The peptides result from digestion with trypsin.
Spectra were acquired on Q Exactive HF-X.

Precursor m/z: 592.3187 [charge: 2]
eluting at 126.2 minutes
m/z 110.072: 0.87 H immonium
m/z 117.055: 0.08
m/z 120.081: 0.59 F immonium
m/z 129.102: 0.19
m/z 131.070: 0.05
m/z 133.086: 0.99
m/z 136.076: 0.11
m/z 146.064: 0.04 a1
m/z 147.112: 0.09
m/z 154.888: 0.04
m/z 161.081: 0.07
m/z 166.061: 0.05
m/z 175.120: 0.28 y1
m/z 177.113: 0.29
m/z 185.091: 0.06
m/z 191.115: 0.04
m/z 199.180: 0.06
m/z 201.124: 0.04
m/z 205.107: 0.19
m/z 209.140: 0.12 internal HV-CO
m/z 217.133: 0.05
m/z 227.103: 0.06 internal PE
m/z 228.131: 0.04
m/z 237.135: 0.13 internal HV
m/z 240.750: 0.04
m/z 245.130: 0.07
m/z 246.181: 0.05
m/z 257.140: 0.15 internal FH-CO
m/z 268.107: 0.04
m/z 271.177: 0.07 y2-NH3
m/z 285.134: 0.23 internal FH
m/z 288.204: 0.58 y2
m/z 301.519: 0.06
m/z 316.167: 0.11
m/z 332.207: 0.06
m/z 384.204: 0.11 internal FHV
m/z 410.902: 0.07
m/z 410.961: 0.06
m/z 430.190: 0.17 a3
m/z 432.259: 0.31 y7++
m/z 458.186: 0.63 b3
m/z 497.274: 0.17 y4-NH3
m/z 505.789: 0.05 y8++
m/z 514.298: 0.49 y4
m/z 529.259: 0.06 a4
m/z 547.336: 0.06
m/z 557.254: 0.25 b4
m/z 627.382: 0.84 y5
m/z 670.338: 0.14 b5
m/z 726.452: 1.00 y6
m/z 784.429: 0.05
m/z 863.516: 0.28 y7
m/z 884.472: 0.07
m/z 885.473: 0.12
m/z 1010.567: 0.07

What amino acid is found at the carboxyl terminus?
Arginine, written R.

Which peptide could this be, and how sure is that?
(+42.01)-MFHVLPEIR
Confidence in the match: 0.99

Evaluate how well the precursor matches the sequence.
Error in ppm: +0.8 (calculated m/z 592.3183).

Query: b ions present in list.
b3, b4 and b5.

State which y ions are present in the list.
y1, y2, y4, y5, y6, y7 and y8.